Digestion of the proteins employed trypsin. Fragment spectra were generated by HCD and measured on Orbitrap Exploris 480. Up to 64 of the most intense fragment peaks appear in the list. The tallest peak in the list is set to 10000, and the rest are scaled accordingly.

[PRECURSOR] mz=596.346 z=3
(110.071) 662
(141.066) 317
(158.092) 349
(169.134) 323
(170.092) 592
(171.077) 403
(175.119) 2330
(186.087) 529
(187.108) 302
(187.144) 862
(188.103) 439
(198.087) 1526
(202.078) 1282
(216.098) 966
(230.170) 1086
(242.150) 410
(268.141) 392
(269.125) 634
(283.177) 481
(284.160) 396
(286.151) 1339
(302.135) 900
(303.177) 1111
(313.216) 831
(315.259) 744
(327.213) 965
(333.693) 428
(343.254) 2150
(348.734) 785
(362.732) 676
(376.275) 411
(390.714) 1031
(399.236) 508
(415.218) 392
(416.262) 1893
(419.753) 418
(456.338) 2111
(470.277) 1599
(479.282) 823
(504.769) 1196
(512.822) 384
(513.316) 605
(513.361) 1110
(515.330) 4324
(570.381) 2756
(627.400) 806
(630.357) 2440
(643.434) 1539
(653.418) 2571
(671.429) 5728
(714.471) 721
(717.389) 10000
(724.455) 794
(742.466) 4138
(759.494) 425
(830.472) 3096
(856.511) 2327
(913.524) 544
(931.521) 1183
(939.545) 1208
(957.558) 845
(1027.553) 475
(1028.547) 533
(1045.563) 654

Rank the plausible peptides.
[TMT6plex]-IIGGTANTISDVIQR
Posterior probability: 99%

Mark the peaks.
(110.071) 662 ?
(141.066) 317 ?
(158.092) 349 y_1-NH3
(169.134) 323 ?
(170.092) 592 ?
(171.077) 403 ?
(175.119) 2330 y_1
(186.087) 529 int. AN
(187.108) 302 ?
(187.144) 862 ?
(188.103) 439 int. NT-CO
(198.087) 1526 int. NT-H2O
(202.078) 1282 ?
(216.098) 966 int. NT
(230.170) 1086 intact tag
(242.150) 410 int. IQ
(268.141) 392 ?
(269.125) 634 ?
(283.177) 481 ?
(284.160) 396 ?
(286.151) 1339 y_2-NH3
(302.135) 900 int. SDV
(303.177) 1111 y_2
(313.216) 831 ?
(315.259) 744 a_1
(327.213) 965 ?
(333.693) 428 ?
(343.254) 2150 b_1
(348.734) 785 ?
(362.732) 676 ?
(376.275) 411 ?
(390.714) 1031 ?
(399.236) 508 y_3-NH3
(415.218) 392 int. ISDV
(416.262) 1893 y_3
(419.753) 418 ?
(456.338) 2111 b_2
(470.277) 1599 ?
(479.282) 823 ?
(504.769) 1196 ?
(512.822) 384 ?
(513.316) 605 ?
(513.361) 1110 b_3
(515.330) 4324 y_4
(570.381) 2756 b_4
(627.400) 806 ?
(630.357) 2440 y_5
(643.434) 1539 a_5
(653.418) 2571 b_5-H2O
(671.429) 5728 b_5
(714.471) 721 a_6
(717.389) 10000 y_6
(724.455) 794 b_6-H2O
(742.466) 4138 b_6
(759.494) 425 ?
(830.472) 3096 y_7
(856.511) 2327 b_7
(913.524) 544 ?
(931.521) 1183 y_8
(939.545) 1208 b_8-H2O
(957.558) 845 b_8
(1027.553) 475 y_9-H2O
(1028.547) 533 ?
(1045.563) 654 y_9

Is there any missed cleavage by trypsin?
Missed cleavages: none.

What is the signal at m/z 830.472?
At m/z 830.472: y_7, corresponding to the last 7 residues (ISDVIQR), charge 1+.

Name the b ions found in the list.
b1, b2, b3, b4, b5, b6, b7 and b8.